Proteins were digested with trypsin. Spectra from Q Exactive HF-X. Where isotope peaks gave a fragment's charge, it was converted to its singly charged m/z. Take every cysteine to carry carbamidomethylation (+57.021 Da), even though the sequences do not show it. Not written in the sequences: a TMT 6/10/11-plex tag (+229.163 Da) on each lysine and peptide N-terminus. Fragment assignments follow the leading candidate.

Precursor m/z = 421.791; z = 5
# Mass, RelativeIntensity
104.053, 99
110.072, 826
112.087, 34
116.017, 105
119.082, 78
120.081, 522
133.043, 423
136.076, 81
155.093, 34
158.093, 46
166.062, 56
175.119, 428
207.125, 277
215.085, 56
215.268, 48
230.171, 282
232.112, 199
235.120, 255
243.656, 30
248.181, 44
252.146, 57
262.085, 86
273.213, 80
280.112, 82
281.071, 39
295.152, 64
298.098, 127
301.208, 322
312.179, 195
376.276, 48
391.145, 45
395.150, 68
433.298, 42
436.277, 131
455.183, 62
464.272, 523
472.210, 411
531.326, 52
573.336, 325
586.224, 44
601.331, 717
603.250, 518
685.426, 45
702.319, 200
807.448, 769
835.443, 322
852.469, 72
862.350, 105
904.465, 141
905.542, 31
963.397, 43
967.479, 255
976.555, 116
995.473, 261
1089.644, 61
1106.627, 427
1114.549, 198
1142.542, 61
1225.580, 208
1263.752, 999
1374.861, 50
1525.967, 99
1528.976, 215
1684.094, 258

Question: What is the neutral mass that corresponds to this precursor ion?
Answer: The value is 2103.919 Da, the product of (m/z − 1.00728) and 5.

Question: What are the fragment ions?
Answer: 104.053: imm M, 110.072: imm H, 112.087: imm R-17, 120.081: imm F, 133.043: imm C(cam), 136.076: imm Y, 158.093: y1-17, 175.119: y1, 207.125: int(HP-28), 230.171: tag ion, 235.120: int(HP), 262.085: int(TC), 273.213: a1, 295.152: y2-17, 298.098: int(HC), 301.208: b1, 312.179: y2, 391.145: int(CVM), 395.150: int(PHC), 436.277: a2, 455.183: y3-17, 464.272: b2, 472.210: y3, 573.336: a3, 586.224: y4-17, 601.331: b3, 603.250: y4, 702.319: y5, 807.448: a5, 835.443: b5, 862.350: y6, 963.397: y7, 967.479: a6, 995.473: b6, 1114.549: a7, 1142.542: b7, 1225.580: b8-18

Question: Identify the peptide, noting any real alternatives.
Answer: AYHPHCFTCVMCHR (confidence 0.99)

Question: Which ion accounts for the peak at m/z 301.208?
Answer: m/z 301.208 is b1: the first residue (A), charge 1+.

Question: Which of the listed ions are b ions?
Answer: b1, b2, b3, b5, b6 and b7.

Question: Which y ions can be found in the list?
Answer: y1, y2, y3, y4, y5, y6 and y7.

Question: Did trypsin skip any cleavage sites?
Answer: None present.